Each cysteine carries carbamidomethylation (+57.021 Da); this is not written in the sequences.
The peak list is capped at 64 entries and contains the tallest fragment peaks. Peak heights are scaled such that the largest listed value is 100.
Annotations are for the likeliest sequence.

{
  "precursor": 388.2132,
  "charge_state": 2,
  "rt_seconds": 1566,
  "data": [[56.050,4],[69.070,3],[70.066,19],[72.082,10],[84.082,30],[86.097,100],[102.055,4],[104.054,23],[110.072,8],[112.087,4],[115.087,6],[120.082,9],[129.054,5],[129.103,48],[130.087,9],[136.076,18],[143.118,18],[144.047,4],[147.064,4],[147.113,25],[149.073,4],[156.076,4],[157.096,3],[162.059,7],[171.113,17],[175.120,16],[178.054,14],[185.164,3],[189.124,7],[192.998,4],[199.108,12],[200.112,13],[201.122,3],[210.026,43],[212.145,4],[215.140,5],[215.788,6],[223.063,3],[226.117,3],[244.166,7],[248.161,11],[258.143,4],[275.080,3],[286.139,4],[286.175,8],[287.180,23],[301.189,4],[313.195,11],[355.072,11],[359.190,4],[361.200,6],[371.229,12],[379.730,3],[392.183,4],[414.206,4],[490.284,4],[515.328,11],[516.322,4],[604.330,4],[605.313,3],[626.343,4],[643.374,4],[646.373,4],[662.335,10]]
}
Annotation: 147.113 = y1, 248.161 = y2, 490.284 = y4, 605.313 = y5, 662.335 = y6, 171.113 = b2, 286.139 = b3, 129.103 = y1-H2O, 130.087 = y1-NH3, 359.190 = y3-H2O, 143.118 = a2, 258.143 = a3, 84.082 = immonium K-NH3, 86.097 = immonium L/I, 102.055 = immonium E
Candidate sequences: {"IGDIETK": 0.99}
Modified residues: none
Theoretical neutral mass: 774.4123 Da
Matched intensity: 42%
Observed mass: 774.412 Da
Residues the ladder does not order: I4-E5

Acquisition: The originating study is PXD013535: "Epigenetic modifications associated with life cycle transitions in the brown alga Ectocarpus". Species of origin: Ectocarpus siliculosus. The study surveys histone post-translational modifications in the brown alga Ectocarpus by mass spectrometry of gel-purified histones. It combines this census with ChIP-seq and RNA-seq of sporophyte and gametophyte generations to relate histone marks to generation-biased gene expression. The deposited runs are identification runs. Sample conditions: strain: Ec32; material: histones from isolated nuclei; extract: acid-extracted histones, SDS-PAGE gel band, protease digest. Enzyme: trypsin. Mass spectrometer: Q Exactive HF-X. Fragmentation method: HCD.